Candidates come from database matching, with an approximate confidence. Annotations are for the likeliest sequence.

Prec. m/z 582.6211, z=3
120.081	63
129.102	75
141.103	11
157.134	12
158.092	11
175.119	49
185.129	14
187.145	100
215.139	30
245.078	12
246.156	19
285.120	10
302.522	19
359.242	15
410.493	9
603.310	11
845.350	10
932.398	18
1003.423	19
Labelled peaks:
| m/z | ion |
|---|---|
| 157.13 | int. IA-CO |
| 158.09 | y1-NH3 |
| 175.12 | y1 |
| 185.13 | int. IA |
| 187.15 | a2 |
| 215.14 | b2 |
| 245.08 | int. DE |
| 246.16 | y2 |
| 845.35 | y7 |
| 932.40 | y8 |
| 1003.42 | y9 |
First choice: TLLSNTIASSMDEHAR, 0.90
PTMs: none
Molecular formula: C71H120N22O27S
Calculated mass: 1744.8414 Da
Mass error: +0.0 ppm
Share of listed intensity explained: 58%
Bonds covered: 6 of 15
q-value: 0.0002

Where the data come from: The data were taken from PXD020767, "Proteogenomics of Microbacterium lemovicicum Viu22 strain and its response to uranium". Sample origin: Microbacterium sp. LEw-1055. The sample: strain: Viu22. Digestion protease: trypsin. Acquired on Q Exactive HF.